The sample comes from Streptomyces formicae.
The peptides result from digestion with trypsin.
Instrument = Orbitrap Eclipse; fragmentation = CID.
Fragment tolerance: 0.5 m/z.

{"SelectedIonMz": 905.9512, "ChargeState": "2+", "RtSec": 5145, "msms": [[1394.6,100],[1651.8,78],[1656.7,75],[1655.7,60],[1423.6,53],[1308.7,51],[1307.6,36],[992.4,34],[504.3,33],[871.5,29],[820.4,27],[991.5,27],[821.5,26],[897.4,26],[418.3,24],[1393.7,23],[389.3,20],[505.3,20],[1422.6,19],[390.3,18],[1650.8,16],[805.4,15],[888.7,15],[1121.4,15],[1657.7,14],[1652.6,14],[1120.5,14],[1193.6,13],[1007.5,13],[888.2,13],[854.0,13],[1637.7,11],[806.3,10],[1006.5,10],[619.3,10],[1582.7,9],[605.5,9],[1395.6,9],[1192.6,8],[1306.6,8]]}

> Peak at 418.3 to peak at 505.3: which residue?
The distance between the peaks is 87.0, which fits the residue mass of serine (S), 87.0.

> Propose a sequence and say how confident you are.
[TMTpro]-ISWEWGEDDTLR
Probability correct: 0.99
Other contenders: n/a

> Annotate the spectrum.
{"1307.6": "b(8)", "504.3": "y(4)", "820.4": "b(4)", "991.5": "y(8)", "418.3": "b(1)", "1393.7": "y(11)", "389.3": "y(3)", "505.3": "b(2)", "1422.6": "b(9)", "805.4": "y(7)", "1120.5": "y(9)", "806.3": "y(7) 13C", "1006.5": "b(5)", "619.3": "y(5)", "1192.6": "b(7)", "1306.6": "y(10)"}

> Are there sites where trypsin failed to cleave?
None.